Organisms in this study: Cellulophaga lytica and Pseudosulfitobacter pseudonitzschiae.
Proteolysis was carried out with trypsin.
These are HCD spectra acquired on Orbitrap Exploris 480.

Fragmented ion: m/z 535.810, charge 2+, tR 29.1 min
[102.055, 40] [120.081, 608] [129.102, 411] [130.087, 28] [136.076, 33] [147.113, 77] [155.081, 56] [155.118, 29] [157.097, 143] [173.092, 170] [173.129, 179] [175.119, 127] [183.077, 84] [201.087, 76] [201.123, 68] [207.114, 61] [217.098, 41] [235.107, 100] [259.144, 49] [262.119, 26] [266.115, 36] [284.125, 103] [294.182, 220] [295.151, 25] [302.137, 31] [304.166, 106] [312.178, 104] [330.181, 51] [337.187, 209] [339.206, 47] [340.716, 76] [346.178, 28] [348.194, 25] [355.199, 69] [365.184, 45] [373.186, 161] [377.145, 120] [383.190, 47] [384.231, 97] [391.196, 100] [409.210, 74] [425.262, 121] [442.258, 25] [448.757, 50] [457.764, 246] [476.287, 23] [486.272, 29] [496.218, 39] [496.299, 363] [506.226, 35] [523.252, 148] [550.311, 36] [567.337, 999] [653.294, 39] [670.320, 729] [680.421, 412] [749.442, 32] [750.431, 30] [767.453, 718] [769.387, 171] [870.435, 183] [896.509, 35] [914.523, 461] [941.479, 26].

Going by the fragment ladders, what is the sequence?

Precursor m/z 535.810 at 2+ works out to 1069.605 Da neutral mass.

y ladder from the C-terminus, baseline water + proton = 19.018:
y1 175.119: +156.101 = R
y2 312.178: +137.059 = H
y3 425.262: +113.084 = L/I
y4 496.299: +71.037 = A
y5 567.337: +71.038 = A
y6 680.421: +113.084 = L/I
y7 767.453: +87.032 = S
y8 914.523: +147.070 = F
Taking the last y ion from MH+ leaves 156.09 = a mass that would fit R, or G + V

b ions: N-terminus first, starting mass one proton (1.007):
b(n) 157.097: +156.090 = a mass that would fit R, or G + V
b(n) 304.166: +147.069 = F
b(n) 391.196: +87.030 = S
b(n) 896.509: +505.313 = an unresolved gap
Mass difference, last b ion to MH+ minus H2O: 156.09 = R

Combined: {156.090}FSLAALHR. These steps give only the mass of each gap. Any L could be I.

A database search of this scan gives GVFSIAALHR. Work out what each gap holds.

156.090 = GV (calculated 156.090)
Calculated mass 1069.603 Da; observed 1069.605 Da.

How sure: 99%
Annotation: 120.081: imm F, 129.102: a2, 157.097: b2, 173.129: int. SI-CO, 175.119: y1, 201.123: int. SI, 207.114: int. FS-CO, 217.098: int. FS-H2O, 235.107: int. FS, 295.151: y2-NH3, 304.166: b3, 312.178: y2, 330.181: int. FSI-H2O, 340.716: y6^2, 348.194: int. FSI, 373.186: b4-H2O, 384.231: y7^2, 391.196: b4, 425.262: y3, 448.757: b9^2, 457.764: y8^2, 486.272: b5-H2O, 496.299: y4, 550.311: y5-NH3, 567.337: y5, 680.421: y6, 749.442: y7-H2O, 750.431: y7-NH3, 767.453: y7, 896.509: b9, 914.523: y8
Likely interfering peptide: EATVFNDFK [z=2] - 147.113: y1, 201.087: b2, 294.182: y2, 302.137: b3, 409.210: y3, 523.252: y4, 670.320: y5, 769.387: y6, 870.435: y7, 941.479: y8